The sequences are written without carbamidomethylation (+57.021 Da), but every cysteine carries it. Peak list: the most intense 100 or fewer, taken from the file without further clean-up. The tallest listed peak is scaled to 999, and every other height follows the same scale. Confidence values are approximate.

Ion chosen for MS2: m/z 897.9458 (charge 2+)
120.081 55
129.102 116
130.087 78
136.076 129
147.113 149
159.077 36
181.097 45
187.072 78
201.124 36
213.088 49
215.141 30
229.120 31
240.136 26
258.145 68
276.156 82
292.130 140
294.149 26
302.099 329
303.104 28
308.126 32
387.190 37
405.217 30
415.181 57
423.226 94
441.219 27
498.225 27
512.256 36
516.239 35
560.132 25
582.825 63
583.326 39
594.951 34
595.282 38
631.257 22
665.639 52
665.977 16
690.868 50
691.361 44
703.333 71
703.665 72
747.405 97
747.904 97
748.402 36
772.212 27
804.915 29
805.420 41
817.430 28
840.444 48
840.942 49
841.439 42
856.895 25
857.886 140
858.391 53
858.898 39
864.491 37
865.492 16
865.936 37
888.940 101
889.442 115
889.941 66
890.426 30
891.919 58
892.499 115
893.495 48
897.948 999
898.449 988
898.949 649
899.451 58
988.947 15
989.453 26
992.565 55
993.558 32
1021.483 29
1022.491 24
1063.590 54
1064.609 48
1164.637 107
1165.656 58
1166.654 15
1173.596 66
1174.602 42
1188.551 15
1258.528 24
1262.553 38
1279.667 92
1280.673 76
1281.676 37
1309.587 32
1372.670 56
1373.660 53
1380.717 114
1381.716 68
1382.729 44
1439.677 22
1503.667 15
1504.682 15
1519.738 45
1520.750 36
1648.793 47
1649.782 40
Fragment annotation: y1 (147.113), y2 (276.156), y3 (423.226), y7 (864.491), y8 (992.565), y9 (1063.590), y10 (1164.637), y10^2 (582.825), y11 (1279.667), y12 (1380.717), y12^2 (690.868), y13^2 (747.405), y14^2 (804.915), y15^2 (840.444), b2 (187.072), b3 (302.099), b4 (415.181), b5 (516.239), b6 (631.257), b11 (1188.551), b13 (1372.670), b14 (1519.738), b15 (1648.793), y1-H2O (129.102), y1-NH3 (130.087), y2-H2O (258.145), y3-H2O (405.217), b5-H2O (498.225), a2 (159.077), a4 (387.190), parent-H2O^2 (888.940), parent^2 (897.948), int. DL-CO (201.124), int. LT (215.141), int. DL (229.120), immonium F (120.081), b3 iso1 (303.104), y10^2 iso1 (583.326), y13^2 iso1 (747.904), y13^2 iso2 (748.402), y14^2 iso1 (805.420), y15^2 iso1 (840.942), y15^2 iso2 (841.439), y7 iso1 (865.492), parent-H2O^2 iso1 (889.442), parent-H2O^2 iso2 (889.941), parent^2 iso1 (898.449), parent^2 iso2 (898.949), parent^2 iso3 (899.451), y11 iso1 (1280.673), y11 iso2 (1281.676), y12 iso1 (1381.716), y12 iso2 (1382.729), b14 iso1 (1520.750), b15 iso1 (1649.782)
Best candidate: DADLTDTAQTRALFEK [99%]
Mods: none; Chemical formula: C76H123N21O29; Theoretical neutral mass: 1793.8796 Da; Mass error: -1.4 ppm; Matched intensity: 75%; Bond coverage: 13 of 15; Species: Homo sapiens; Order not fixed by the main ion series: T10-R11, A12-L13

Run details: The sample was taken from Homo sapiens. Recorded for this sample: method: Q Exactive, LC-MS/MS. Proteolytic enzyme: trypsin. Fragmentation was carried out by HCD.